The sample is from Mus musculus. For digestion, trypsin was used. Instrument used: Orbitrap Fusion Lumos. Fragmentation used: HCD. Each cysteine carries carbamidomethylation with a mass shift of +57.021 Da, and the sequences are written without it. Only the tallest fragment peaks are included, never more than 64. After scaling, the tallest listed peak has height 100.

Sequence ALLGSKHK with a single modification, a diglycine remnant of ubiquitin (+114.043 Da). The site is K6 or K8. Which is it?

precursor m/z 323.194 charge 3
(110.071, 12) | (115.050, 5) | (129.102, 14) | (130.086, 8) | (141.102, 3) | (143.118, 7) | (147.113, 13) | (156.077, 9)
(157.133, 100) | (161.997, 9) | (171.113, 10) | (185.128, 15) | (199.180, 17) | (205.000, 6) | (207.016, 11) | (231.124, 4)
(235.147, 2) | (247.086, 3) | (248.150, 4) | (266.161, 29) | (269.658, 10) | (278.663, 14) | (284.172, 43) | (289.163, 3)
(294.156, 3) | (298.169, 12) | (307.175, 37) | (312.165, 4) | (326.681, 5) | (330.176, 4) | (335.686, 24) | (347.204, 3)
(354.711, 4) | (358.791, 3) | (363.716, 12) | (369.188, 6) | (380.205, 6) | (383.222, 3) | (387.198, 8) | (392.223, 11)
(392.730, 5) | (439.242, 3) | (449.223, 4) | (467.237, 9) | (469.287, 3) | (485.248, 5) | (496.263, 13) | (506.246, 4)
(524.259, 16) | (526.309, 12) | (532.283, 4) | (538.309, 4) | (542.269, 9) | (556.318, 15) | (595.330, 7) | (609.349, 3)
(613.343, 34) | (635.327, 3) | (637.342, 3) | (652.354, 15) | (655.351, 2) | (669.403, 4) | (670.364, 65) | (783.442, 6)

K6 bears the modification, and the peptide is ALLGSK[+114.0429]HK. Checked against y(1) at 147.113 and y(2) at 284.172: K6 fits, no fit for K8.

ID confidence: 99%
Peak assignments: imm H (110.071); y(1)-H2O (129.102); y(1)-NH3 (130.086); internal LG-CO (143.118); y(1) (147.113); a(2) (157.133); internal LG (171.113); b(2) (185.128); y(2)-H2O (266.161); y(2) (284.172); y(4)-H2O(2+) (298.169); y(4)(2+) (307.175); internal SK[+114.0429]-H2O (312.165); y(5)-H2O(2+) (326.681); internal SK[+114.0429] (330.176); y(5)(2+) (335.686); internal GSK[+114.0429]-H2O (369.188); internal K[+114.0429]H (380.205); y(6)-H2O(2+) (383.222); internal GSK[+114.0429] (387.198); y(6)(2+) (392.223); internal SK[+114.0429]H-H2O (449.223); internal SK[+114.0429]H (467.237); internal GSK[+114.0429]H (524.259); y(3) (526.309); y(4)-H2O (595.330); y(4) (613.343); y(5)-H2O (652.354); y(5) (670.364); y(6) (783.442)